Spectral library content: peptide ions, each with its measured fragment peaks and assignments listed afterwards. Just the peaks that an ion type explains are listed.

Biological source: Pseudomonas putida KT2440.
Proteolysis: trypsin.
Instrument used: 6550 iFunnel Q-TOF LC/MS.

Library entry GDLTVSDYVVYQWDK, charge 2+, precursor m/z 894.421
> 86.096/100 <L/I immonium>
> 286.145/24 <b3+>
> 366.130/15 <internal-SDY>
> 369.178/20 <b4-H2O+>
> 387.189/25 <b4+>
> 448.216/32 <y3+>
> 468.247/45 <b5-H2O+>
> 486.257/32 <b5+>
> 555.277/12 <b6-H2O+>
> 576.275/26 <y4+>
> 688.312/12 <b7+>
> 739.341/27 <y5+>
> 808.401/15 <y13++>
> 838.401/36 <y6+>
> 885.416/17 <precursor-H2O++>
> 1215.568/22 <y9+>
> 1302.609/46 <y10+>
> 1401.669/11 <y11+>
Confidence: 99%

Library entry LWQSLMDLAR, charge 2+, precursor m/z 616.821
> 84.044/19 <Q-NH3 immonium>
> 86.096/100 <L/I immonium>
> 101.070/27 <Q immonium>
> 175.118/14 <y1+>
> 272.174/49 <a2+>
> 300.173/82 <b2+>
> 428.227/51 <b3+>
> 458.235/14 <y8-H2O++>
> 467.246/26 <y8++>
> 474.263/13 <y4+>
> 497.244/9 <b4-H2O+>
> 515.258/15 <b4+>
> 605.308/40 <y5+>
> 718.391/12 <y6+>
> 805.419/30 <y7+>
> 916.451/9 <y8-NH3+>
> 933.479/75 <y8+>
Confidence: 99%

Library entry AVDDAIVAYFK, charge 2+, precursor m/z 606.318
> 72.081/19 <V immonium>
> 86.096/28 <L/I immonium>
> 120.081/8 <F immonium>
> 143.117/100 <a2+>
> 147.112/9 <y1+>
> 171.112/49 <b2+>
> 215.102/4 <internal-VD>
> 286.140/6 <b3+>
> 294.181/7 <y2+>
> 383.151/8 <b4-H2O+>
> 401.168/5 <b4+>
> 457.239/3 <y3+>
> 472.207/9 <b5+>
> 528.284/15 <y4+>
> 610.317/13 <y5-NH3+>
> 627.351/17 <y5+>
> 740.435/15 <y6+>
> 811.472/12 <y7+>
> 926.497/9 <y8+>
> 1041.527/42 <y9+>
Confidence: 90%

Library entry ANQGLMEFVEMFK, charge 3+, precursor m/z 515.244
> 72.081/100 <V immonium>
> 74.060/18 <y1++>
> 86.097/25 <L/I immonium>
> 87.054/12 <N immonium>
> 102.055/21 <E immonium>
> 104.052/80 <M immonium>
> 120.080/82 <F immonium>
> 186.085/12 <b2+>
> 294.183/22 <y2+>
> 353.158/13 <b4-H2O+>
> 400.702/19 <y6++>
> 425.222/23 <y3+>
> 467.223/13 <b5-NH3+>
> 484.248/28 <b5+>
> 536.255/13 <y4-H2O+>
> 554.263/47 <y4+>
> 598.258/13 <b6-NH3+>
> 615.298/30 <b6+>
> 653.336/15 <y5+>
> 727.316/13 <b7-NH3+>
> 800.398/31 <y6+>
> 911.436/15 <y7-H2O+>
> 929.438/20 <y7+>
Confidence: 99%